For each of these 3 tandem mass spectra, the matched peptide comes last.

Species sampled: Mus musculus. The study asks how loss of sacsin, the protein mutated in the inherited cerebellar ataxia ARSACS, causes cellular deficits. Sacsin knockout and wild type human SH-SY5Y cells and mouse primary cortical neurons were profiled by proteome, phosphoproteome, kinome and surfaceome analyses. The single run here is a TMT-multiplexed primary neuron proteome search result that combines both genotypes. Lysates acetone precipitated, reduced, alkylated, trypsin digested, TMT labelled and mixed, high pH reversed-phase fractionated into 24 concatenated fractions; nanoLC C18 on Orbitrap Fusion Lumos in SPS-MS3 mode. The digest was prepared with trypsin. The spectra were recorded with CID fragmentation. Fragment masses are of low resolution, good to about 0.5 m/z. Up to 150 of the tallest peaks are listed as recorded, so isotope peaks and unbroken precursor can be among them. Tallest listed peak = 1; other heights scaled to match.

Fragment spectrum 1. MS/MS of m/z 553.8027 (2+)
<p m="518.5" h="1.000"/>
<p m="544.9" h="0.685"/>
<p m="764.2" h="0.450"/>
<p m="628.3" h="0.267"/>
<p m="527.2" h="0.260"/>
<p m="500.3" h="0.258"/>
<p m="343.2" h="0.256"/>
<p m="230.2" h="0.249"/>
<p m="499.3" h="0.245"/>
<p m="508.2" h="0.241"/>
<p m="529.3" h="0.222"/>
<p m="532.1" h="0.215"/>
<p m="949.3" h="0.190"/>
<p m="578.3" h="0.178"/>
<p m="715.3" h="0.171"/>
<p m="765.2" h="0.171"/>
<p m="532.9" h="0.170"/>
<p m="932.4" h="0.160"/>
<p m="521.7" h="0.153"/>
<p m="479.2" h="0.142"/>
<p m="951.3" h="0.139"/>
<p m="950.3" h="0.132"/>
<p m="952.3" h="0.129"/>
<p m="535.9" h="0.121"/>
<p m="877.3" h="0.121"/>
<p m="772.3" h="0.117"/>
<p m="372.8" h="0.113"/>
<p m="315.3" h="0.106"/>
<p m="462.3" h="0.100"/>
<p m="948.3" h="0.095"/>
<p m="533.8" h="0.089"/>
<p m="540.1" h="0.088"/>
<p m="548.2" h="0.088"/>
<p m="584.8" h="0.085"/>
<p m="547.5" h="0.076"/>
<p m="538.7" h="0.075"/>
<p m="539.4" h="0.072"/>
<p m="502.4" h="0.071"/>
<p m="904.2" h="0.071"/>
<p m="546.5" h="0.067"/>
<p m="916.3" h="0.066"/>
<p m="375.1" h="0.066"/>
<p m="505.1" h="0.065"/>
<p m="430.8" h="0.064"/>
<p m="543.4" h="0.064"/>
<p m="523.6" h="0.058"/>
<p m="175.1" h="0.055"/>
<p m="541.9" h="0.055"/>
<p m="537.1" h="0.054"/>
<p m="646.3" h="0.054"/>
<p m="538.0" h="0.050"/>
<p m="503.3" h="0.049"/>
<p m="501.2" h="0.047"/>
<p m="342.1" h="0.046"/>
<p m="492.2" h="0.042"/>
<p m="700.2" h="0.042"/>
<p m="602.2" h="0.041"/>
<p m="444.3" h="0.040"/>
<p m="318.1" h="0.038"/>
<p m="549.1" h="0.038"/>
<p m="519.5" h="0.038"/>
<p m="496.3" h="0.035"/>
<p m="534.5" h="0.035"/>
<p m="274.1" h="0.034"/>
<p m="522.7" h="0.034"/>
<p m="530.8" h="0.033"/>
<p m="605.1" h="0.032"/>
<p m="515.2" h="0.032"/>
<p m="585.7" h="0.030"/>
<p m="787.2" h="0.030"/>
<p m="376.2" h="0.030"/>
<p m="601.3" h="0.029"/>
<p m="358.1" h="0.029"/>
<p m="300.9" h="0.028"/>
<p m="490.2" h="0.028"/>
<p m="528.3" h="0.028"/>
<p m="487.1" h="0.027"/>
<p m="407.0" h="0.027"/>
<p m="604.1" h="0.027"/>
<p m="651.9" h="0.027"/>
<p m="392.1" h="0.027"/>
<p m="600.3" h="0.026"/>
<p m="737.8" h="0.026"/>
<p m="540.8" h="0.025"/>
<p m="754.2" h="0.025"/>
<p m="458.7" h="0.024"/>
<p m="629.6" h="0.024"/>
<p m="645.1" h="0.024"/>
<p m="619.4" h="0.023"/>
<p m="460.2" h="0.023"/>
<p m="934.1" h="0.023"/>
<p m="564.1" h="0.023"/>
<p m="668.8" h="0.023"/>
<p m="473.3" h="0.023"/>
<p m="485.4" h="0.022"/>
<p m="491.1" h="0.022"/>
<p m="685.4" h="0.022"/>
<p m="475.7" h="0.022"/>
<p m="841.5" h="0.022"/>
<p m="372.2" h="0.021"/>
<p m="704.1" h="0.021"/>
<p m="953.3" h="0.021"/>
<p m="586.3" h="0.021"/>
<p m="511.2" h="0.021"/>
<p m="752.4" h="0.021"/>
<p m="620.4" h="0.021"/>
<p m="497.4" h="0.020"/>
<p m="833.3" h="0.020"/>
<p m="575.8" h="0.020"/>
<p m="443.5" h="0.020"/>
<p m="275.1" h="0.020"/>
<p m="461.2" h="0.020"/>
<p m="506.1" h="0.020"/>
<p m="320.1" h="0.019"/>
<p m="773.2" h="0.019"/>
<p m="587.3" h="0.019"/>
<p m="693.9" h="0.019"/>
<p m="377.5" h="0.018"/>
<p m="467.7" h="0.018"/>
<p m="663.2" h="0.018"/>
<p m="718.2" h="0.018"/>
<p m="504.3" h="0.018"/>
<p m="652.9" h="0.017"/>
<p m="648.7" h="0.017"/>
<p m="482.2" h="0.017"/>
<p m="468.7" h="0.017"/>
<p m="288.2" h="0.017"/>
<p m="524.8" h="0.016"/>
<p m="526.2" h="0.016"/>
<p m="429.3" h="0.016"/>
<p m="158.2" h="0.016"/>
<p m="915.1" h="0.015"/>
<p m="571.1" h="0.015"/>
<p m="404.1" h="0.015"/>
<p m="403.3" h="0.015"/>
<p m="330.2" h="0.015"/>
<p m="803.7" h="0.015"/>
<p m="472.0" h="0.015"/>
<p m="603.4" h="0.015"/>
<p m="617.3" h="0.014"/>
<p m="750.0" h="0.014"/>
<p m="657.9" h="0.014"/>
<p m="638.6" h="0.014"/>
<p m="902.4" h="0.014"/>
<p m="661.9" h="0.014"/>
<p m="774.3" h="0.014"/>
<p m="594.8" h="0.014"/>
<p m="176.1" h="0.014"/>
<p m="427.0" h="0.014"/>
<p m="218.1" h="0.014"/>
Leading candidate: (+229.16)-LWVSGC(+57.02)R (confidence 0.99)
Neutral mass: 1105.591 Da
Residues whose order the peaks leave open: none
Fragment matches: [(175.1, "y1"), (315.3, "a1"), (318.1, "y2-NH3"), (343.2, "b1"), (375.1, "y3-NH3"), (392.1, "y3"), (479.2, "y4"), (511.2, "b2-H2O"), (529.3, "b2"), (544.9, "prec-H2O++"), (578.3, "y5"), (600.3, "a3"), (628.3, "b3"), (715.3, "b4"), (764.2, "y6"), (765.2, "y6 isotope"), (772.3, "b5"), (773.2, "b5 isotope"), (932.4, "b6")]

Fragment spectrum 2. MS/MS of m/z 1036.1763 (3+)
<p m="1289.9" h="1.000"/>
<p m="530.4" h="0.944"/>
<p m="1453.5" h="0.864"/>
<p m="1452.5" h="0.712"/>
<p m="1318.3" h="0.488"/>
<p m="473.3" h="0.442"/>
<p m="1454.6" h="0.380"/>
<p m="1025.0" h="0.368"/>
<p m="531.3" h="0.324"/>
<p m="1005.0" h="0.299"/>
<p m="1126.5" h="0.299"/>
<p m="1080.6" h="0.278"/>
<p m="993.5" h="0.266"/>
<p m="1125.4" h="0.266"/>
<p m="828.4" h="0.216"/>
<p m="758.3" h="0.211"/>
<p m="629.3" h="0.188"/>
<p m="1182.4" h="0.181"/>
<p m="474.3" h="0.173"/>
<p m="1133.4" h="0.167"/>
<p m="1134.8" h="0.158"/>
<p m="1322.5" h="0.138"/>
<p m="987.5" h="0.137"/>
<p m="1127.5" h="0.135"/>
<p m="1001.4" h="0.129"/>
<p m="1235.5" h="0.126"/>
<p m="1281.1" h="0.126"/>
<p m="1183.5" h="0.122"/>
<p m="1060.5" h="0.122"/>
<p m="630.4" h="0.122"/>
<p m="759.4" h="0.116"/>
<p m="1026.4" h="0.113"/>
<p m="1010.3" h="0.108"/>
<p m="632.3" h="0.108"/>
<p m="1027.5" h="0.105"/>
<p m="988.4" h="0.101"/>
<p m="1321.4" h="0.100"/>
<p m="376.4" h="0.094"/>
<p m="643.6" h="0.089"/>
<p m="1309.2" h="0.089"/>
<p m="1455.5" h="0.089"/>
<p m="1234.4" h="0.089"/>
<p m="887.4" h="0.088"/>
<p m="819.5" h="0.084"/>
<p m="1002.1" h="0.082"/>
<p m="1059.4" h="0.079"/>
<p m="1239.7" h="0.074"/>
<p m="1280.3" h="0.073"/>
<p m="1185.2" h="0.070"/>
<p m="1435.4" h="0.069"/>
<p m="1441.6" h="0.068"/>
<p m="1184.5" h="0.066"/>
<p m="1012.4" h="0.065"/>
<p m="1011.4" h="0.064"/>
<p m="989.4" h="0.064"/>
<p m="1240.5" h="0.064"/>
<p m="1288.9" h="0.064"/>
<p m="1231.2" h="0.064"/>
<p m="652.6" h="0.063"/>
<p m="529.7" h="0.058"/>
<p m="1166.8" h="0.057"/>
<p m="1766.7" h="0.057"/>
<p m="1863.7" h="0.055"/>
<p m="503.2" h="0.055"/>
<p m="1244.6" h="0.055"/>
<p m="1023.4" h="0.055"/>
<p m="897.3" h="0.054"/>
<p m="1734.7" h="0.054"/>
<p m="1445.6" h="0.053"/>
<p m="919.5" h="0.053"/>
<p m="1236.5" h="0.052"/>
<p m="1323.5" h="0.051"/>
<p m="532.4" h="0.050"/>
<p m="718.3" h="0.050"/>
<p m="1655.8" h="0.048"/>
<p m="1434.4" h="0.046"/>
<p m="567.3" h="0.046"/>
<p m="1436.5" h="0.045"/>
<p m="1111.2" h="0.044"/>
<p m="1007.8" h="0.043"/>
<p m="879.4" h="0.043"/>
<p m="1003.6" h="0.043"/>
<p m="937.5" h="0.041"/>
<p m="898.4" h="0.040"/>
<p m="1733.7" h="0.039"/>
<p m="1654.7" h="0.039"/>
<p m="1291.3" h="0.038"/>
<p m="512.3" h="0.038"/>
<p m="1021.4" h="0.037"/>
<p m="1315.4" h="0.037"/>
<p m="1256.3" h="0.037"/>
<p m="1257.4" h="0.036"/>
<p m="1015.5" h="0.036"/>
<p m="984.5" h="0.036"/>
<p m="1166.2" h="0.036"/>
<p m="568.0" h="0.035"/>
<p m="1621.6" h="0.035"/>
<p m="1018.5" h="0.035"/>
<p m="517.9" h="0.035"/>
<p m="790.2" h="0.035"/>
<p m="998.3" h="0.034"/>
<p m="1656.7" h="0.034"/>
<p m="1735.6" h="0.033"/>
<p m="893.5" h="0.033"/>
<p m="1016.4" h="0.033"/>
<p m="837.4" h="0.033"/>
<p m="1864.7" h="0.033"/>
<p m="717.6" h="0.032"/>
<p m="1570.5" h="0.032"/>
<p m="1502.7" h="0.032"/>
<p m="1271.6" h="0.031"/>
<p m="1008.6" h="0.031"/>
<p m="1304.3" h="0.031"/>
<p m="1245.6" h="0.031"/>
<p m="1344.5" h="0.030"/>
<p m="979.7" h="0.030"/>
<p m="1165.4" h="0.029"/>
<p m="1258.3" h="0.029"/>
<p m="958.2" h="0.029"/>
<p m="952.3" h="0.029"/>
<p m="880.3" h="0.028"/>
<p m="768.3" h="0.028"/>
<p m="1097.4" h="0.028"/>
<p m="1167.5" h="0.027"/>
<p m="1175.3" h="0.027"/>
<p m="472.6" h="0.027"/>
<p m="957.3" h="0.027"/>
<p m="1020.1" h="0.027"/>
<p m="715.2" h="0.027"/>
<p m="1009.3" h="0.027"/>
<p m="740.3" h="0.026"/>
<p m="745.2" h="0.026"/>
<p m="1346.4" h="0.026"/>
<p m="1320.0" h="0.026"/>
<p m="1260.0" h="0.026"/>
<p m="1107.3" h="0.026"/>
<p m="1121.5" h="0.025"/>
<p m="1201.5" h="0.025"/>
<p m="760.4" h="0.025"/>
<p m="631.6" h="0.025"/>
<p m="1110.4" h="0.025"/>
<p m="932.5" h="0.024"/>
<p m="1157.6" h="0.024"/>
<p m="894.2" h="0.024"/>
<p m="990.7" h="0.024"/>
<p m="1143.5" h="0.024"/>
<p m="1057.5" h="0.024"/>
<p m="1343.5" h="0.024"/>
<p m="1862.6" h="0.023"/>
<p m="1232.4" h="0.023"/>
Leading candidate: (+229.16)-EDSTQEDVTSMPALENAATEEVGPK(+229.16) (confidence 0.99)
Neutral mass: 3105.507 Da
Residues whose order the peaks leave open: E1-Q5, D7-V8, P12-L14, N16-A17, A18-T19
Fragment matches: [(376.4, "y1"), (473.3, "y2"), (530.4, "y3"), (531.3, "y3 isotope"), (629.3, "y4"), (758.3, "y5"), (759.4, "y5 isotope"), (790.2, "b5"), (828.4, "y14++"), (887.4, "y6"), (893.5, "y15++"), (919.5, "b6"), (987.5, "y17++"), (1059.4, "y8"), (1133.4, "b8"), (1234.4, "b9"), (1244.6, "y10"), (1245.6, "y10 isotope"), (1321.4, "b10"), (1452.5, "b11"), (1654.7, "y14"), (1655.8, "y14 isotope"), (1733.7, "b14")]

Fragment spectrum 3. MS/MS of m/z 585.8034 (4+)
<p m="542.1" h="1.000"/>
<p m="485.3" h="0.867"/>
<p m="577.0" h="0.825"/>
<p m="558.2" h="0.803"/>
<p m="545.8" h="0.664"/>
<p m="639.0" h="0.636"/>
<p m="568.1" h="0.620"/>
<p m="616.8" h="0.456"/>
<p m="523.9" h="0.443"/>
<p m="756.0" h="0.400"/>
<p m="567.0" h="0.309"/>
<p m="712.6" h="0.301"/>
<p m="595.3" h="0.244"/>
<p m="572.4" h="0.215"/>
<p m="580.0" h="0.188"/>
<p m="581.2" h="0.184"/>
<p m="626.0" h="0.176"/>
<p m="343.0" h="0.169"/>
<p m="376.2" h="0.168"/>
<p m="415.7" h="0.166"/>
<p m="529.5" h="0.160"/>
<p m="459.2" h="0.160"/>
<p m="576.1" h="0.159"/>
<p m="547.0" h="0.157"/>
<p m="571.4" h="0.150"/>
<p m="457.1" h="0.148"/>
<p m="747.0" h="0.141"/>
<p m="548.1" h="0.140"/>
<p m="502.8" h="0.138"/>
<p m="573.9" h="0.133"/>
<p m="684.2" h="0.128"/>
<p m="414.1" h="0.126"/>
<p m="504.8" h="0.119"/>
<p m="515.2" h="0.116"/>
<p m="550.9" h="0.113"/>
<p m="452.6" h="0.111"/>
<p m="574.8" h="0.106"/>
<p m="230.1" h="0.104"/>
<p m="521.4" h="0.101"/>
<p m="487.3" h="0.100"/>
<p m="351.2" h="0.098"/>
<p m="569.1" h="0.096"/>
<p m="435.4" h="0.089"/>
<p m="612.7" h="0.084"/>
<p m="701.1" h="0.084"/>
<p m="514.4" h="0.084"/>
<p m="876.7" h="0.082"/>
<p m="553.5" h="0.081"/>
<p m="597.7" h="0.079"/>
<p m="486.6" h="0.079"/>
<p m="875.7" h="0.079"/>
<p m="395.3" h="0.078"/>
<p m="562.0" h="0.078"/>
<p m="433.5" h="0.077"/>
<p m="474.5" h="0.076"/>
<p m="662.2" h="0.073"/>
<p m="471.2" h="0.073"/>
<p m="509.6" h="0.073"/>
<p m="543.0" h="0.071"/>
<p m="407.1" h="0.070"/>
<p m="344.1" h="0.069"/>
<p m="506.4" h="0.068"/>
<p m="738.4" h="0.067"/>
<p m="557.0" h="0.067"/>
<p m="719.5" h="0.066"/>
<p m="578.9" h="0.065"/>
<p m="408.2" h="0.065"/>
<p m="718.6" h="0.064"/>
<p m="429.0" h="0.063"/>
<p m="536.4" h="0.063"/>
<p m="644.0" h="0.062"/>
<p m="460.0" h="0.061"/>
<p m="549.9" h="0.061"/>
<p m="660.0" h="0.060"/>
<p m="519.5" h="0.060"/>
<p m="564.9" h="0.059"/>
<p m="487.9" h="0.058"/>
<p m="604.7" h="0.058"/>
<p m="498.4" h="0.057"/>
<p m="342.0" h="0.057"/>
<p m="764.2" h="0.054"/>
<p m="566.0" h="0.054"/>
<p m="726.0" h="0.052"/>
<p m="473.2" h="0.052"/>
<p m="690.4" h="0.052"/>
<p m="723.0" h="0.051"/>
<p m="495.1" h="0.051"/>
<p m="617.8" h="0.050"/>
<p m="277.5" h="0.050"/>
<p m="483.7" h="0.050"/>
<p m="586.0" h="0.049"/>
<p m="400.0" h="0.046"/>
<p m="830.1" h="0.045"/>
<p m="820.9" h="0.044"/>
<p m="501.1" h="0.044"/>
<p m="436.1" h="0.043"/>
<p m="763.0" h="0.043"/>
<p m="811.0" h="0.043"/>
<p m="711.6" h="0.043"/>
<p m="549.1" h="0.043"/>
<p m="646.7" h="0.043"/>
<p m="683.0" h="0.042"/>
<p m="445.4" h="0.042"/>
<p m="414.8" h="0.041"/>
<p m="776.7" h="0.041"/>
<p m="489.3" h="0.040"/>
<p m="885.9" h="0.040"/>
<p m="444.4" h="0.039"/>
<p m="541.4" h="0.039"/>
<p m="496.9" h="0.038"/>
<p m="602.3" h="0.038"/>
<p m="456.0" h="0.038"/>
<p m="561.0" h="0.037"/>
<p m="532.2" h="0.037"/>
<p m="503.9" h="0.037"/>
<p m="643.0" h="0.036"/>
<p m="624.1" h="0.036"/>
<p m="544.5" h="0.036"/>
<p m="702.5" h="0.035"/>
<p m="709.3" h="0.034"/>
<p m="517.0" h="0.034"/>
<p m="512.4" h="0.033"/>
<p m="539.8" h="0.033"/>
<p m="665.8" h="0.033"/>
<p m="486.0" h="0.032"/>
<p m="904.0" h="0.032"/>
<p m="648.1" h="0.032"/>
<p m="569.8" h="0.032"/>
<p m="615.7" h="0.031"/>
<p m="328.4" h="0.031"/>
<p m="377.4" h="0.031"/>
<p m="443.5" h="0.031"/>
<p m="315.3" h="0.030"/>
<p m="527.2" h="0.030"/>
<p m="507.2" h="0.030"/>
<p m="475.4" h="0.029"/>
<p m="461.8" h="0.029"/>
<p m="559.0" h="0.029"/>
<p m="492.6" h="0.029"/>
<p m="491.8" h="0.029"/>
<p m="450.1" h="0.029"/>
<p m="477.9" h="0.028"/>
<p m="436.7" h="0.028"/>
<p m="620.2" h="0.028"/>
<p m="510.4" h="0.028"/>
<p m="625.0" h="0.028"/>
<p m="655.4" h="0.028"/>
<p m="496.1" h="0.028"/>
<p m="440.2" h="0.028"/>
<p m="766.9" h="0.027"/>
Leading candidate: (+229.16)-LTQEESFSVWDEHFK(+229.16) (confidence 0.99)
Neutral mass: 2339.184 Da
Residues whose order the peaks leave open: L1-Q3, W10-F14
Fragment matches: [(376.2, "y1"), (377.4, "y1 isotope"), (523.9, "b7-H2O++"), (545.8, "y6++"), (572.4, "b3"), (576.1, "b8++"), (595.3, "y7++"), (616.8, "b9-H2O++"), (626.0, "b9++"), (639.0, "y8++"), (712.6, "y9++"), (756.0, "y10++")]